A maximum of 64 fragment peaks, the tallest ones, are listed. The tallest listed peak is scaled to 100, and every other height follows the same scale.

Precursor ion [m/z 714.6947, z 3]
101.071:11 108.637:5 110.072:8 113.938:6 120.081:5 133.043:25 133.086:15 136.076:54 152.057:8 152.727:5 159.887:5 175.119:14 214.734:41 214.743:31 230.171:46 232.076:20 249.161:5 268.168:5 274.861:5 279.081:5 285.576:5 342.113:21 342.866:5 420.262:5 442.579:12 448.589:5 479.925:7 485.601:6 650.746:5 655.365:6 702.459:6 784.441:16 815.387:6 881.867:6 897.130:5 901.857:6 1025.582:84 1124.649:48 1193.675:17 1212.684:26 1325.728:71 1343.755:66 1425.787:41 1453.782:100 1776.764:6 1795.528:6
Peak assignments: {"101.071": "imm Q", "110.072": "imm H", "133.043": "imm C(cam)", "136.076": "imm Y", "230.171": "cleaved tag", "232.076": "internal AC(cam)", "342.113": "y2", "420.262": "b3++", "702.459": "b2", "1025.582": "b5", "1124.649": "b6", "1193.675": "b7-H2O", "1325.728": "b8", "1425.787": "a9", "1453.782": "b9"}
Best hit: (tmt)-K(tmt)DHADVSNQLYAC(cam)Y
Match confidence: 95%
Modified residues: a TMT 6/10/11-plex tag on the N-terminus, a TMT 6/10/11-plex tag on K1 and carbamidomethylation on C13; Chemical formula: C88[13C]8H146N22[15N]2O29S; Calculated monoisotopic mass: 2141.0617 Da; Explained intensity: 62%; Observed mass: 2141.062 Da; Termini: one end was not made by the enzyme; Order not fixed by the main ion series: K1-D2, A4-D5, S7-N8, L10-A12, C13-Y14

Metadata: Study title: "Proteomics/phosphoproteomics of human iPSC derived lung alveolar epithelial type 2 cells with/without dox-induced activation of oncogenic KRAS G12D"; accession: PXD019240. The sample is from Homo sapiens. The protease used was trypsin. MS/MS acquired on Q Exactive HF-X. Fragment m/z values are singly charged equivalents where a charge could be assigned, and as recorded otherwise.